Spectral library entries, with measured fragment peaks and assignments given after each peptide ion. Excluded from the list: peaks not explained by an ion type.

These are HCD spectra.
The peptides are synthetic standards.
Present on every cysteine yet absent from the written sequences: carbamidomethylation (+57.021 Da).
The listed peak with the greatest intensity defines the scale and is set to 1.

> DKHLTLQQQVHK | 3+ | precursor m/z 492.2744
ion 110.072: 0.45 = immonium H
ion 129.102: 1.00 = y1-H2O+
ion 130.085: 0.22 = y1-NH3+
ion 147.113: 0.48 = y1+
ion 216.134: 0.09 = a2+
ion 226.118: 0.32 = b2-H2O+
ion 244.128: 0.18 = b2+
ion 266.160: 0.17 = y2-H2O+
ion 284.170: 0.32 = y2+
ion 311.669: 0.11 = y5-NH3++
ion 354.705: 0.14 = b6++
ion 381.193: 0.16 = b3+
ion 383.238: 0.14 = y3+
ion 410.224: 0.12 = b7-NH3++
ion 411.234: 0.11 = y10+++
ion 453.932: 0.27 = y11+++
ion 476.258: 0.10 = b4-H2O+
ion 482.760: 0.20 = b8++
ion 494.268: 0.22 = b4+
ion 511.293: 0.18 = y4+
ion 546.791: 0.09 = b9++
ion 547.819: 0.23 = y9++
ion 595.321: 0.12 = b5+
ion 607.344: 0.14 = y10-H2O++
ion 607.836: 0.17 = y10-NH3++
ion 616.352: 0.86 = y10++
ion 622.328: 0.21 = y5-NH3+
ion 639.360: 0.30 = y5+
ion 708.398: 0.11 = b6+
ion 750.390: 0.14 = y6-NH3+
ion 767.416: 0.16 = y6+
Confidence: 99%

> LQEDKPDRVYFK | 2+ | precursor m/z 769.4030
ion 129.102: 0.42 = y1-H2O+
ion 130.086: 0.07 = y1-NH3+
ion 136.075: 0.04 = immonium Y
ion 147.113: 0.21 = y1+
ion 214.153: 0.05 = a2+
ion 225.123: 0.18 = b2-NH3+
ion 242.149: 0.61 = b2+
ion 244.128: 0.09 = int(DK)
ion 245.075: 0.04 = int(ED)
ion 258.109: 0.07 = int(QE)
ion 294.182: 0.31 = y2+
ion 371.193: 0.15 = b3+
ion 373.175: 0.06 = int(EDK)
ion 456.211: 0.04 = int(DKPD)
ion 457.248: 0.12 = y3+
ion 486.220: 0.18 = b4+
ion 526.801: 0.15 = y8++
ion 584.316: 0.08 = y9++
ion 614.305: 0.05 = b5+
ion 622.816: 0.08 = b10++
ion 631.317: 0.06 = int(PDRVY)
ion 639.825: 0.12 = y10-H2O++
ion 648.835: 0.17 = y10++
ion 696.351: 0.10 = b11++
ion 703.862: 0.12 = y11-H2O++
ion 704.348: 0.27 = y11-NH3++
ion 711.357: 0.05 = b6+
ion 712.419: 0.17 = y5+
ion 712.868: 0.20 = y11++
ion 760.408: 0.23 = prec-H2O++
ion 760.897: 0.18 = prec-NH3++
ion 826.395: 0.09 = b7+
ion 906.494: 0.15 = y7-H2O+
ion 907.482: 0.08 = y7-NH3+
ion 924.492: 1.00 = y7+
ion 982.510: 0.09 = b8+
ion 1035.579: 0.06 = y8-NH3+
ion 1052.581: 0.39 = y8+
ion 1081.566: 0.07 = b9+
ion 1150.583: 0.11 = y9-NH3+
ion 1167.608: 0.24 = y9+
ion 1216.639: 0.06 = a10+
ion 1244.635: 0.15 = b10+
ion 1278.656: 0.12 = y10-H2O+
ion 1296.664: 0.35 = y10+
ion 1391.723: 0.09 = b11+
Confidence: 99%

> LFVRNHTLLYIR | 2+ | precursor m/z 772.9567
ion 110.070: 0.11 = immonium H
ion 112.086: 0.10 = immonium R-NH3
ion 120.081: 0.32 = immonium F
ion 136.076: 0.21 = immonium Y
ion 157.108: 0.07 = y1-H2O+
ion 158.091: 0.13 = y1-NH3+
ion 175.119: 1.00 = y1+
ion 215.138: 0.14 = int(TL)
ion 233.164: 0.50 = a2+
ion 249.159: 0.17 = int(LY-CO)
ion 252.108: 0.05 = int(NH)
ion 261.159: 0.40 = b2+
ion 271.176: 0.15 = y2-NH3+
ion 277.154: 0.13 = int(LY)
ion 288.202: 0.13 = y2+
ion 370.220: 0.09 = int(VRN)
ion 384.220: 0.14 = b6++
ion 425.737: 0.35 = b7-H2O++
ion 434.242: 0.10 = y3-NH3+
ion 434.742: 0.53 = b7++
ion 451.264: 0.18 = y3+
ion 482.278: 0.14 = b8-H2O++
ion 488.332: 0.06 = a4+
ion 491.286: 0.36 = b8++
ion 516.327: 0.17 = b4+
ion 538.827: 0.07 = b9-H2O++
ion 539.312: 0.05 = b9-NH3++
ion 547.827: 0.37 = b9++
ion 564.346: 0.12 = y4+
ion 584.834: 0.11 = y9-NH3++
ion 630.372: 0.06 = b5+
ion 642.876: 0.09 = y10++
ion 677.430: 0.15 = y5+
ion 707.906: 0.06 = y11-NH3++
ion 716.414: 0.05 = y11++
ion 763.951: 0.10 = prec-H2O++
ion 764.447: 0.32 = prec-NH3++
ion 767.426: 0.09 = b6+
ion 778.475: 0.24 = y6+
ion 851.454: 0.06 = b7-NH3+
ion 915.533: 0.25 = y7+
ion 953.561: 0.11 = a8+
ion 981.562: 0.15 = b8+
ion 1012.561: 0.06 = y8-NH3+
ion 1029.589: 0.34 = y8+
ion 1066.647: 0.14 = a9+
ion 1094.638: 0.15 = b9+
ion 1168.660: 0.17 = y9-NH3+
ion 1229.711: 0.18 = a10+
ion 1257.718: 0.13 = b10+
ion 1267.735: 0.12 = y10-NH3+
Confidence: 99%